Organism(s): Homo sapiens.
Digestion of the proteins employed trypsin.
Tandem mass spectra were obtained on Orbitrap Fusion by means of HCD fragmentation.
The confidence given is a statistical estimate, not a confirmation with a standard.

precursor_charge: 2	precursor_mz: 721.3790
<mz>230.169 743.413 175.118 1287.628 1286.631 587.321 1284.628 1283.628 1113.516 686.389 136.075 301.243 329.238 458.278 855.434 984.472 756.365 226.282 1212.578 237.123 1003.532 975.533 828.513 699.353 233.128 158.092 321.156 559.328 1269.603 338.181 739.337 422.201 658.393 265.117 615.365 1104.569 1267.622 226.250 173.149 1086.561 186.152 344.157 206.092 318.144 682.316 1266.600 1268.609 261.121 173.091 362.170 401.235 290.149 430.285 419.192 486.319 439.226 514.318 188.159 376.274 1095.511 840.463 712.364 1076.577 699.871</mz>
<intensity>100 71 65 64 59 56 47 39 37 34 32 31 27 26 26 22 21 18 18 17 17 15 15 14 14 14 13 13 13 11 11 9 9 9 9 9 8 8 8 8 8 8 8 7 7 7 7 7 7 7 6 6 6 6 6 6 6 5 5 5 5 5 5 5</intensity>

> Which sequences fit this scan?
[TMT6plex]-VEEVGPYTYR (99%)

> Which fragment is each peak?
tag ion 230.17; b5 743.41; y1 175.12; b3 587.32; y9 1113.52; b4 686.39; imm Y 136.08; a1 301.24; b1 329.24; b2 458.28; y7 855.43; y8 984.47; y6 756.37; int YT-CO 237.12; b7 1003.53; a7 975.53; int PY-CO 233.13; y1-NH3 158.09; y2-NH3 321.16; a3 559.33; y2 338.18; y6-NH3 739.34; y3-NH3 422.20; a4 658.39; int YT 265.12; b8 1104.57; b9 1267.62; b8-H2O 1086.56; int PYT-H2O 344.16; int GPY 318.14; y5-NH3 682.32; int PY 261.12; int PYT 362.17; a2 430.29; int GPYT 419.19; y3 439.23; y9-H2O 1095.51; b6 840.46; precursor-H2O++ 712.36; a8 1076.58

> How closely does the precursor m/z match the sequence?
Computed m/z 721.3799, giving -1.2 ppm error.

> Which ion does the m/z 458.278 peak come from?
The ion observed at m/z 458.278 is b2. It represents the first 2 residues (VE), charge 1+.

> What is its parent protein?
Lysosome membrane protein 2 (SCARB2, Q14108), residues 83 to 92.

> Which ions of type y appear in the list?
y1, y2, y3, y6, y7, y8 and y9.